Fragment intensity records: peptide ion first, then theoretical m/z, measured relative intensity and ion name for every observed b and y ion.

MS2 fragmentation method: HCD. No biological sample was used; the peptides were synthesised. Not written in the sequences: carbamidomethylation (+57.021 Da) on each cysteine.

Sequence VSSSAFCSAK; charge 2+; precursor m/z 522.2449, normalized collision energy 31
147.113;10 <y1>
187.108;45 <b2>
429.195;9 <y8^2>
465.213;16 <y4>
472.711;4 <y9^2>
612.281;31 <y5>
683.318;26 <y6>
770.350;28 <y7>
857.382;100 <y8>
944.414;68 <y9>

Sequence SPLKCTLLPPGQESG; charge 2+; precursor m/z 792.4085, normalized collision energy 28
163.071;1 <y2>
185.092;1 <b2>
292.114;1 <y3>
298.176;2 <b3>
420.173;1 <y4>
426.271;3 <b4>
477.194;1 <y5>
505.789;1 <b9^2>
574.247;10 <y6>
586.302;1 <b5>
646.855;1 <b12^2>
671.299;100 <y7>
687.349;2 <b6>
711.376;1 <b13^2>
784.384;3 <y8>
800.433;6 <b7>
913.518;39 <b8>
998.515;1 <y10>
1010.570;3 <b9>
1164.645;1 <b11>
1286.641;1 <y12>
1292.703;1 <b12>

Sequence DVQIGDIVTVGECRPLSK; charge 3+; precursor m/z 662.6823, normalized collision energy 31
147.113;19 <y1>
215.103;65 <b2>
234.145;14 <y2>
343.161;73 <b3>
444.282;13 <y4>
456.245;5 <b4>
473.742;10 <y8^2>
513.267;3 <b5>
523.277;15 <y9^2>
573.800;39 <y10^2>
600.383;4 <y5>
623.335;34 <y11^2>
679.877;24 <y12^2>
737.390;15 <y13^2>
760.413;22 <y6>
765.901;100 <y14^2>
820.409;2 <b15^2>
822.443;55 <y15^2>
886.472;17 <y16^2>
889.456;14 <y7>
941.494;3 <b9>
946.477;96 <y8>
1045.546;39 <y9>
1146.594;62 <y10>
1245.662;21 <y11>
1358.746;3 <y12>
1530.794;5 <y14>

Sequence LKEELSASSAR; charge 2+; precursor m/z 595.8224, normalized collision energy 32
175.119;5 <y1>
242.186;19 <b2>
371.229;9 <b3>
420.220;3 <y4>
491.257;9 <y5>
500.271;3 <b4>
539.280;37 <y10^2>
578.289;34 <y6>
613.356;2 <b5>
691.373;23 <y7>
820.416;33 <y8>
949.458;100 <y9>